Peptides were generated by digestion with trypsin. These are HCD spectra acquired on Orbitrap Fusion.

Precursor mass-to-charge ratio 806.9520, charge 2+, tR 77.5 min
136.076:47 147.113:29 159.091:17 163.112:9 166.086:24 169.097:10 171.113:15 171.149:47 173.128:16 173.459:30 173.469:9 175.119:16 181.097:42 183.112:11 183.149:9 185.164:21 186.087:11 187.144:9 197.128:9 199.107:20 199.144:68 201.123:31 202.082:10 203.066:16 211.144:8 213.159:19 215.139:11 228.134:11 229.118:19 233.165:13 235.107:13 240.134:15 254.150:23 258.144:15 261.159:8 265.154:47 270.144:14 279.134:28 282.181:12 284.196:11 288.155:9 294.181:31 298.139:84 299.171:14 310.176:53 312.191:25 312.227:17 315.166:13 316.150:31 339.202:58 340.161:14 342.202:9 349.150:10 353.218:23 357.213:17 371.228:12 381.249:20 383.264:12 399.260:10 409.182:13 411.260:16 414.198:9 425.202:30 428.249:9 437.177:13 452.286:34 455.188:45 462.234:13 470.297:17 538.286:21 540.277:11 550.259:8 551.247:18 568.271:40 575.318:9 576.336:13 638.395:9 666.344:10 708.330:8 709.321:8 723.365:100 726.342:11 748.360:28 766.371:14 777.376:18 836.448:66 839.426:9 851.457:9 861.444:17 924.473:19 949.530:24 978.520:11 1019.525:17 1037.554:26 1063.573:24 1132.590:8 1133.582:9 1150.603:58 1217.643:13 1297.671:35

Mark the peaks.
b2 = 199.144, y2 = 265.154, a2 = 171.149, b5-H2O = 452.286, b11 = 1037.554, y1 = 166.086, b4-H2O = 381.249, b10 = 924.473, b5 = 470.297, b3 = 312.227, y5 = 576.336, b13-H2O = 1217.643, b4 = 399.260

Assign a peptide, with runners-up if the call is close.
VVISAPAGNDLPTIVF (almost certain)

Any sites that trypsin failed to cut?
There are none.

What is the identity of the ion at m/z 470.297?
The peak at m/z 470.297 belongs to b5, i.e. the first 5 residues (VVISA), charge 1+.

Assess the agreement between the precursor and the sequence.
The mass error is +1.4 ppm, as the calculated m/z is 806.9509.